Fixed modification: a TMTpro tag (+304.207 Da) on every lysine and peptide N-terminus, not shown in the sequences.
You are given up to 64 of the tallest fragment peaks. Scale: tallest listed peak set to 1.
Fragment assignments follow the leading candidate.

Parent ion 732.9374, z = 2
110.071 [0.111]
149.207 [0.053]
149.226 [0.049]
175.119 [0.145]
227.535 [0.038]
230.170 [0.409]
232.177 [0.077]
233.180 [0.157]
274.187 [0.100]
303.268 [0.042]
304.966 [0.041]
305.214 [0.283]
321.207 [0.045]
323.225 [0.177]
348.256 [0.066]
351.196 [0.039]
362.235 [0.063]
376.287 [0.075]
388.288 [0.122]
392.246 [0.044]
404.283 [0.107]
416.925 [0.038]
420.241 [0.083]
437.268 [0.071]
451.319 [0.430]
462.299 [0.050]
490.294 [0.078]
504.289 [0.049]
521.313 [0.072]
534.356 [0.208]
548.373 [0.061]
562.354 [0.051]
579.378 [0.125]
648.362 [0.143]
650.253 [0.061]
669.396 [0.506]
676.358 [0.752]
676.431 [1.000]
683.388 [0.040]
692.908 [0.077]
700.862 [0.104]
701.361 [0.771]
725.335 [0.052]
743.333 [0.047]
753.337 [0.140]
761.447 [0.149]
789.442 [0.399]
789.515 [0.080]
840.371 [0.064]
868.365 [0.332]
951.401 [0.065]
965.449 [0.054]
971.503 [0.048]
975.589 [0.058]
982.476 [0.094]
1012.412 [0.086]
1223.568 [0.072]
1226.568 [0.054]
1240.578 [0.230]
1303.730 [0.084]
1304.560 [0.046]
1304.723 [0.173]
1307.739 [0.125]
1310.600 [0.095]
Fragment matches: whole tag 305.214, b1 362.235, y1 451.319, a2 462.299, b2 490.294, y2-17 562.354, y2 579.378, a4 648.362, b4 676.358, y3 676.431, a5 761.447, b5 789.442, y4 789.515
Best hit: GQGEIPQK
Posterior probability: 99%
PTMs: only the fixed ones | Elemental formula: C52[13C]14H111N13[15N]4O19 | Calculated monoisotopic mass: 1463.8593 Da | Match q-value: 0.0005 | Protein: Zinc finger FYVE domain-containing protein 26 (Zfyve26, Q5DU37) | Location: 42-49 | Species: Mus musculus | Measured neutral mass: 1463.860 Da | Residues the ladder does not order: G3-E4

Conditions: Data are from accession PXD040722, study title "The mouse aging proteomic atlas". Organism: Mus musculus. Recorded for this sample: strain: C57BL/6J; genotype: wild type; mixed in run: ages 6, 15, 24 and 30 months. Peptides were generated by digestion with trypsin. What were the spectra measured on? Orbitrap Fusion Lumos.